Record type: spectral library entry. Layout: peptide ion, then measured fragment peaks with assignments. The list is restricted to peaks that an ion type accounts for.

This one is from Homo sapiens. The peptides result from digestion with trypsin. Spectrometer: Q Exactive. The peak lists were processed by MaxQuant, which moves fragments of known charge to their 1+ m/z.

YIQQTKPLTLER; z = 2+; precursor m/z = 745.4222
101.071 (2050) (imm. Q)
102.055 (180) (imm. E)
136.076 (3010) (imm. Y)
158.092 (170) (y1-NH3)
175.119 (1918) (y1)
212.103 (140) (QT-H2O internal)
230.113 (199) (QT internal)
230.150 (548) (TK internal)
242.149 (310) (IQ internal)
249.160 (4673) (a2)
257.124 (817) (QQ internal)
277.155 (1146) (b2)
304.162 (351) (y2)
340.162 (580) (QQT-H2O internal)
358.171 (154) (QQT internal)
370.206 (133) (IQQ internal)
400.220 (144) (y3-NH3)
405.213 (1140) (b3)
417.245 (202) (y3)
518.296 (725) (y4)
543.325 (152) (y9++)
598.344 (2072) (y10-H2O++)
631.377 (306) (y5)
711.405 (159) (y6-NH3)
728.432 (10000) (y6)
856.525 (2776) (y7)
957.573 (5044) (y8)
1067.618 (795) (y9-H2O)
1068.607 (659) (y9-NH3)
1085.629 (3796) (y9)
1196.669 (5454) (y10-NH3)
1213.690 (4814) (y10)
1326.774 (1036) (y11)
Confidence: 0.99